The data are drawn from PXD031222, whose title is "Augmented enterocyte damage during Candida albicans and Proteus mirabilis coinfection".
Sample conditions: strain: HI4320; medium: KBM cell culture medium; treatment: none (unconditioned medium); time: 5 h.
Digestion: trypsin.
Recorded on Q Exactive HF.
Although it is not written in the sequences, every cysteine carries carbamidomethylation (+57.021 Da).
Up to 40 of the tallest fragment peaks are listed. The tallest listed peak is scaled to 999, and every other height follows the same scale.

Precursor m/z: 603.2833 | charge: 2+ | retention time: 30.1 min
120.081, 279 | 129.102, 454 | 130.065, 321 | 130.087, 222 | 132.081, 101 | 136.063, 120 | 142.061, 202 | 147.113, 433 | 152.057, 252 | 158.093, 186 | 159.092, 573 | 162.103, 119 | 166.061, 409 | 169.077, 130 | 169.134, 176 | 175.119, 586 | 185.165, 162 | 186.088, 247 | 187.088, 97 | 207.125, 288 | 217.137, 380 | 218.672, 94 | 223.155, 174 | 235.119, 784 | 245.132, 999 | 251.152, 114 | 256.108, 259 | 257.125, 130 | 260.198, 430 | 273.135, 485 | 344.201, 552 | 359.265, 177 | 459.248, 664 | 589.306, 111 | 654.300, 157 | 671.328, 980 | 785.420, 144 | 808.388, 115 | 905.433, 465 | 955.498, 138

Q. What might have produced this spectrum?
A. NWPHPDHFR (prob. 0.99)

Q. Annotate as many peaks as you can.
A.
imm F	120.081
y1-NH3	158.093
imm W	159.092
y1	175.119
a2	273.135
y3	459.248
y5-NH3	654.300
y5	671.328
y6	808.388
y7	905.433

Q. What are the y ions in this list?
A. y1, y3, y5, y6 and y7.